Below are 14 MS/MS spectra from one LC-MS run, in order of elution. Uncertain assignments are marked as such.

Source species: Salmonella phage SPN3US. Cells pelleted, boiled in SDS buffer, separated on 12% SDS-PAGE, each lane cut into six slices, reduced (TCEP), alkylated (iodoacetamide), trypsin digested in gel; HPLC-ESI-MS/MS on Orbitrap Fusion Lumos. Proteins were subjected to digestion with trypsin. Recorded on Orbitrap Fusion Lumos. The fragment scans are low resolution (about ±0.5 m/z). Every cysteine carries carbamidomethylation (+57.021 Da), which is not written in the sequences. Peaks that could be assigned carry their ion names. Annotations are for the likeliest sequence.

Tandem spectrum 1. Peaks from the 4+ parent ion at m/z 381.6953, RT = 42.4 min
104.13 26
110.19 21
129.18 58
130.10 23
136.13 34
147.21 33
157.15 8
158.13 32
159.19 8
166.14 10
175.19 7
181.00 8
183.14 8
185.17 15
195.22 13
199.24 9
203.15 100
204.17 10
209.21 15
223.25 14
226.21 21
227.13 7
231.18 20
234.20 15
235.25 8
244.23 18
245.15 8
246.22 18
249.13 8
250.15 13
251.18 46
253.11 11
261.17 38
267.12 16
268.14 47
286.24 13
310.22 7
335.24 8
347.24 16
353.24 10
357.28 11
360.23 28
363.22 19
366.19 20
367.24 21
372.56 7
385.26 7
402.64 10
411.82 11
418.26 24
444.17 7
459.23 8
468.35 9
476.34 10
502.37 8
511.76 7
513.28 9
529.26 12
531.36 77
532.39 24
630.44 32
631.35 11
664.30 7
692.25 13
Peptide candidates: none found

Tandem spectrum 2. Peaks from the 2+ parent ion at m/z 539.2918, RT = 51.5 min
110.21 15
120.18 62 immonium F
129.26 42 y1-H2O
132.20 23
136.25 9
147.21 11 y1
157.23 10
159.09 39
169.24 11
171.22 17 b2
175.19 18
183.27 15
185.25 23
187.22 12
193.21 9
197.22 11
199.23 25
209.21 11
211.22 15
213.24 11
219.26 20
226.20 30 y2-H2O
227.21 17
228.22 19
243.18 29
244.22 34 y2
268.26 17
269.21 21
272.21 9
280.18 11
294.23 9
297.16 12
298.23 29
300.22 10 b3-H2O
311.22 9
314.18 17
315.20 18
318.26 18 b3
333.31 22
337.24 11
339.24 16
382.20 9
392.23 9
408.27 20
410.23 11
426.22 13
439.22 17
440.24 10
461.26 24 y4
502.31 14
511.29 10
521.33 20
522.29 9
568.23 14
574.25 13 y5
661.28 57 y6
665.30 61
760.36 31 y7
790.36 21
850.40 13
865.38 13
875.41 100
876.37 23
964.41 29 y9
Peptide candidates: {"IGFVSLGCPK": "confident, 99%"}
Formula: C49H80N12O13S
Calculated mass: 1076.5689 Da
Precursor mass error: +0.2 ppm
Order not shown by the fragments: G7-C8

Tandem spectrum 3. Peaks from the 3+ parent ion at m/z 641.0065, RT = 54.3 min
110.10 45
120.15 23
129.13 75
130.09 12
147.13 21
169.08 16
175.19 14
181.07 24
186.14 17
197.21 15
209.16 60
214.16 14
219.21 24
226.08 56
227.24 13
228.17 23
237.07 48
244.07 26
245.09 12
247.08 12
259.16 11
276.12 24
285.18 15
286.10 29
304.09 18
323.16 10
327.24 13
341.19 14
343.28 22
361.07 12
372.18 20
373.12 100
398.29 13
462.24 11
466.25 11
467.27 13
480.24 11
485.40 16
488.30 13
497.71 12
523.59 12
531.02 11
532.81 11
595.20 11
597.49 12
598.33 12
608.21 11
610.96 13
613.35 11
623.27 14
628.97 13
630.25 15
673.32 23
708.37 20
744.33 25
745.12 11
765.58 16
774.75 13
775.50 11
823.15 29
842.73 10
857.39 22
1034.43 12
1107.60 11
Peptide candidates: no confident match

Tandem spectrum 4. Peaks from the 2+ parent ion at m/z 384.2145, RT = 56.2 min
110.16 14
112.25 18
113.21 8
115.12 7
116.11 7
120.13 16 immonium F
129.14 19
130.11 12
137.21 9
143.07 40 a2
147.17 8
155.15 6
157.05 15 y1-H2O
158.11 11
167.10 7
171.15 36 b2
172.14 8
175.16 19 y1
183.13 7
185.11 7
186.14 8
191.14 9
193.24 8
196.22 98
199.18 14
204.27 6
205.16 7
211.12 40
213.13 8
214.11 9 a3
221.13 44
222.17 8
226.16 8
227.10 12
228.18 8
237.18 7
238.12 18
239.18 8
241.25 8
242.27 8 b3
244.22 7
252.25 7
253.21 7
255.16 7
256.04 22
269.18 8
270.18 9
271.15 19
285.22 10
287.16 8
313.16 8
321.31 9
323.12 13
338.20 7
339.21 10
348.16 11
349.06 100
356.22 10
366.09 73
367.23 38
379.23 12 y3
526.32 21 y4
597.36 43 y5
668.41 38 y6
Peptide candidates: {"VAAFGFR": "leaning, 75%"}

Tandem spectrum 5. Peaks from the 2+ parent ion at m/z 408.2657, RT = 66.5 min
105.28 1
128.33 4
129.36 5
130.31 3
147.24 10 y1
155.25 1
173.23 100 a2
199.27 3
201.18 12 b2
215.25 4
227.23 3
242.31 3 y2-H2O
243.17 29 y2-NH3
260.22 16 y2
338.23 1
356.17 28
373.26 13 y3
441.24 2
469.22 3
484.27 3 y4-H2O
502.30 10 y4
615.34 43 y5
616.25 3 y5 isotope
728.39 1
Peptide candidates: {"SILELLK": "confident, 98%"}
Formula: C38H70N8O11
Calculated mass: 814.5164 Da
Precursor mass error: +0.5 ppm
Order not shown by the fragments: S1-I2

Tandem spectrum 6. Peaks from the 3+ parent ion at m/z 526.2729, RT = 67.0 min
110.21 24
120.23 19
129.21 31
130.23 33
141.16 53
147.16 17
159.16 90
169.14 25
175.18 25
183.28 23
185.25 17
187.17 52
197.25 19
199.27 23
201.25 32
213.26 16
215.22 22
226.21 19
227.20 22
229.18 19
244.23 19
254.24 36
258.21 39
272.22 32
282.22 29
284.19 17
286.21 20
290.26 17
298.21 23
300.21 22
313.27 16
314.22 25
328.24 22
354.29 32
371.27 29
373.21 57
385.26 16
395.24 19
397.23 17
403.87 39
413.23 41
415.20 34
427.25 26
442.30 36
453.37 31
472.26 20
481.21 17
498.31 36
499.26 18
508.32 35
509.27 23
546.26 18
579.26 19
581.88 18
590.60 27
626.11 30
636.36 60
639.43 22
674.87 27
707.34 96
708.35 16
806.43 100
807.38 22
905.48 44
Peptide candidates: no reliable match

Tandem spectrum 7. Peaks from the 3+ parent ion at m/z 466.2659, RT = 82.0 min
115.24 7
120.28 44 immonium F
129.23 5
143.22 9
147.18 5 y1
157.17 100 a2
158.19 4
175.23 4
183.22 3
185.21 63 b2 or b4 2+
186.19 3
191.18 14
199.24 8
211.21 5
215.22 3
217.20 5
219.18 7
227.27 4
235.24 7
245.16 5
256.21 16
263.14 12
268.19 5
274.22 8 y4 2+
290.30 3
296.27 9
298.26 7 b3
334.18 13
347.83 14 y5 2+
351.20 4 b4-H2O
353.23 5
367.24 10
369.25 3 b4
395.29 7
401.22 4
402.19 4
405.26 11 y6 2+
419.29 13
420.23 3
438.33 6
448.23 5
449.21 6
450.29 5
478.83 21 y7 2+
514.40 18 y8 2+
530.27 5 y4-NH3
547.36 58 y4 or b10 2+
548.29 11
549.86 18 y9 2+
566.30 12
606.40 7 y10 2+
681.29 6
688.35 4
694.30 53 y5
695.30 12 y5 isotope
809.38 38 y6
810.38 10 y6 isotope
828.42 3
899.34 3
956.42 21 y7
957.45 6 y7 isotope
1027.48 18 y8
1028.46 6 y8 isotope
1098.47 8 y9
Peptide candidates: {"ALLAAFDFPFRK with an M+1 precursor": "fairly confident, 90%"}
Formula: C69H102N16O15
Calculated mass: 1394.7711 Da
Order not shown by the fragments: A1-L2, P9-R11

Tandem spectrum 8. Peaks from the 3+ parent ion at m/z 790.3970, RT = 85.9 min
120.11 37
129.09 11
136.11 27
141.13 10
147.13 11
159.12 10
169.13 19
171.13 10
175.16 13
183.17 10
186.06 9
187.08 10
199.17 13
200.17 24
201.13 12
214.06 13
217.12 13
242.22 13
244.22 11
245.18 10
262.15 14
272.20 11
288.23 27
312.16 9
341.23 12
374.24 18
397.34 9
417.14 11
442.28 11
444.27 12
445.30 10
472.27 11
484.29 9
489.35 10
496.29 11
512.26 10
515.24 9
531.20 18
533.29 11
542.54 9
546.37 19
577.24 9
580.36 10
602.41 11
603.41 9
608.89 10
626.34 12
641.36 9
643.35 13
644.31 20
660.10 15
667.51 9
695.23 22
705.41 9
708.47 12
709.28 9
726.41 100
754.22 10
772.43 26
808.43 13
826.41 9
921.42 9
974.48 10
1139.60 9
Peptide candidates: no confident match

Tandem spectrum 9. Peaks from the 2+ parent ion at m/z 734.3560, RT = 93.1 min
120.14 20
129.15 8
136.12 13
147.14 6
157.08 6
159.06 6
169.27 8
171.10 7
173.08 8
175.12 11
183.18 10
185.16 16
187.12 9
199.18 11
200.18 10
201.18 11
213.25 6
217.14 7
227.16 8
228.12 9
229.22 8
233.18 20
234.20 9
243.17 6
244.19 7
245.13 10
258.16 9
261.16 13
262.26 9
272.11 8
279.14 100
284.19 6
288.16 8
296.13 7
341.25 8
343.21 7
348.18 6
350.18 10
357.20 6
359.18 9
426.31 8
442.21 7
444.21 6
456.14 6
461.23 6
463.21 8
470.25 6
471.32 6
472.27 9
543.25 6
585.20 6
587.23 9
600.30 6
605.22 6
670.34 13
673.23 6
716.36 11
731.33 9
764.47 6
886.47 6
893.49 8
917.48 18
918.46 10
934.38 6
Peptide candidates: none found

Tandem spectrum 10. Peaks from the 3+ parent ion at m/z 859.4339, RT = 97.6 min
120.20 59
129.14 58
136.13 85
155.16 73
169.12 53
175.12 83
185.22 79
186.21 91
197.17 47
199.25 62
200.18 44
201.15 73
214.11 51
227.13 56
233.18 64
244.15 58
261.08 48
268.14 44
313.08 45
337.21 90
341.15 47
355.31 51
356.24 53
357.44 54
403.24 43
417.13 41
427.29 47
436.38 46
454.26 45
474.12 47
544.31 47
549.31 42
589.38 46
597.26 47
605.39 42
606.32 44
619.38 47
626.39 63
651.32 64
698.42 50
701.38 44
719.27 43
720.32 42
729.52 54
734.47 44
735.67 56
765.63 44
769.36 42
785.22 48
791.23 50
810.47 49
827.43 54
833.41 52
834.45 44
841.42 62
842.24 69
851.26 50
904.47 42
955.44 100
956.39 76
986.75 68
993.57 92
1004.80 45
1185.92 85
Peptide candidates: no peptide assigned

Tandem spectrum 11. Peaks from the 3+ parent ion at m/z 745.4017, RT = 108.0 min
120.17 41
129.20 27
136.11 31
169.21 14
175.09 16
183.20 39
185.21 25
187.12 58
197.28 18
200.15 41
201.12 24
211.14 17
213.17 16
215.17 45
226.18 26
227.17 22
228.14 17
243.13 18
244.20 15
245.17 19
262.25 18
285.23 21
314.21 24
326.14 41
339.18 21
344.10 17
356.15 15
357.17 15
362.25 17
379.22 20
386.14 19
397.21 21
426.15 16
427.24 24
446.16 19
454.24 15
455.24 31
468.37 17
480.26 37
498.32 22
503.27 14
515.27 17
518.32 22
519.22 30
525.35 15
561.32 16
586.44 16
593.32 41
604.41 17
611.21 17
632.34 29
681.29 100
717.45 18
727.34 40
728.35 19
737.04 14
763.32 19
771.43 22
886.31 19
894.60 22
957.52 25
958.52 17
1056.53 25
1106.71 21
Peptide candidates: unknown

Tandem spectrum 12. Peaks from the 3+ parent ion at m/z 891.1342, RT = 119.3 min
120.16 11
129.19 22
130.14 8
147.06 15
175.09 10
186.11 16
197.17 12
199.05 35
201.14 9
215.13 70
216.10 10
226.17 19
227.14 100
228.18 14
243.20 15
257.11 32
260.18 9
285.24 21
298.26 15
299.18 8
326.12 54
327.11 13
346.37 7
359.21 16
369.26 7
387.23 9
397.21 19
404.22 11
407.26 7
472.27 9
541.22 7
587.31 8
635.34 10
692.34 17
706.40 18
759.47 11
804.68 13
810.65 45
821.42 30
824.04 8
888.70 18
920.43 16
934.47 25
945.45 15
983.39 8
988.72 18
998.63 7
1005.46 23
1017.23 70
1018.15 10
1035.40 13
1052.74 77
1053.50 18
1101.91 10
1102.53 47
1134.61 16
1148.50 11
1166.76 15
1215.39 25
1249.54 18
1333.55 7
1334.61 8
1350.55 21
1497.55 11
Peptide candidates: not identified

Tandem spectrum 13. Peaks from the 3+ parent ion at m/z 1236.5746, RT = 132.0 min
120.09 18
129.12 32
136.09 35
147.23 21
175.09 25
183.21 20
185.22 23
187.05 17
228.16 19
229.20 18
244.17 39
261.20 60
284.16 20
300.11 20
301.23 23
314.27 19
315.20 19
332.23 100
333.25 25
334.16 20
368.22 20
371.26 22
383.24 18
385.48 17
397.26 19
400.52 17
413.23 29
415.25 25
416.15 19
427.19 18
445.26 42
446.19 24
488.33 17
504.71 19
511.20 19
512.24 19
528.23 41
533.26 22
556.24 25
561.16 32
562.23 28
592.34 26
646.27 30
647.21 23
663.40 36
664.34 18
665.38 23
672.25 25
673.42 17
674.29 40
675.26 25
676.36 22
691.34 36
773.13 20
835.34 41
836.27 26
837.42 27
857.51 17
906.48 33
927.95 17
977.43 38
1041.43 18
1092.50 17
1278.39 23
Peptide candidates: unknown

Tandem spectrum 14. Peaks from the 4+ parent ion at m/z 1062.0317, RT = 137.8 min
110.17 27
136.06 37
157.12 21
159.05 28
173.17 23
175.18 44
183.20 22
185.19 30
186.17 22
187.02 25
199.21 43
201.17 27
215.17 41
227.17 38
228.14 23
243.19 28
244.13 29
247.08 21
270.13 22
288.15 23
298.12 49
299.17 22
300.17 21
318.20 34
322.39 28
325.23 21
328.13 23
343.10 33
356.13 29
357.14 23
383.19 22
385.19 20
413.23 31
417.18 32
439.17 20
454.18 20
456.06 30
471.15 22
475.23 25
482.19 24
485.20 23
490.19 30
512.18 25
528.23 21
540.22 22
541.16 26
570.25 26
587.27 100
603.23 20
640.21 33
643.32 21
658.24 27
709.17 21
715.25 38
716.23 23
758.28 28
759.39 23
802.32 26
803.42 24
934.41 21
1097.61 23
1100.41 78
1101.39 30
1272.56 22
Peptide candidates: no confident match